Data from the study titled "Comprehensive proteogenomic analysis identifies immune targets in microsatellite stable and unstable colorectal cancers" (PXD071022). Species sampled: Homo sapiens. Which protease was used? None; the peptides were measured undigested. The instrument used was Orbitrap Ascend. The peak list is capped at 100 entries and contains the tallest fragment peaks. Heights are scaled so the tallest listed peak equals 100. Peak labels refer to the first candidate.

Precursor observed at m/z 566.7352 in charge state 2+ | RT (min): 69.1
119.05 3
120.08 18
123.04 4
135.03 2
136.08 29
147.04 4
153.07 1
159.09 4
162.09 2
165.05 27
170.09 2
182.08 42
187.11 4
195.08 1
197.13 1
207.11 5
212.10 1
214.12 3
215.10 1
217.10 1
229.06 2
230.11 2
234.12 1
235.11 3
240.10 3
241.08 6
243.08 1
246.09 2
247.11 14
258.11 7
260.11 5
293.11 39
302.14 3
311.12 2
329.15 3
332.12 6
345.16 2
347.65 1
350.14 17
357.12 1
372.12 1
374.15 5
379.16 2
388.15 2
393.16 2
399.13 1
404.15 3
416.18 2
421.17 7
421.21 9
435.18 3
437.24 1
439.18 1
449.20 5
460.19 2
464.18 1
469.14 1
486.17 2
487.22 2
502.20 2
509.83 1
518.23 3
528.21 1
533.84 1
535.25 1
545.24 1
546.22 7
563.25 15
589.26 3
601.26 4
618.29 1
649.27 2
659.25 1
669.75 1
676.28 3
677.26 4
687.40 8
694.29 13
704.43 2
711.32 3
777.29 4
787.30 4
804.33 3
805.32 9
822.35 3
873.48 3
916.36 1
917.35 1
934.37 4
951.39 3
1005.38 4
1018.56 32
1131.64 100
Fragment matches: y1 +Y 182.08; y2 +E 311.12; y3 +Q 439.18; b2 +FS 235.11; b3 +D 350.14; b4 +V 449.20; b5 +N 563.25; b6 +M 694.29; b7 +Q 822.35; b8 +E 951.39; y2-H2O 293.11; y3-H2O 421.17; b2-H2O 217.10; b3-H2O 332.12; b5-H2O 545.24; b5-NH3 546.22; b6-H2O 676.28; b6-NH3 677.26; b7-H2O 804.33; b7-NH3 805.32; b8-NH3 934.37; a2 207.11; a4 421.21; a5 535.25; DV-CO internal 187.11; VN internal 214.12; DV internal 215.10; QE-CO internal 230.11; QE-H2O internal 240.10; NM internal 246.09; QE internal 258.11; MQ internal 260.11; SDV internal 302.14; DVN internal 329.15; VNM internal 345.16; NMQ internal 374.15; SDVN internal 416.18; DVNM internal 460.19; F immonium 120.08; Y immonium 136.08
Sequence: FSDVNMQEY
Match probability: 99%
Molecular formula: C49H69N11O18S
Error: +1.4 ppm
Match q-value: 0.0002
Order taken from the database: F1-S2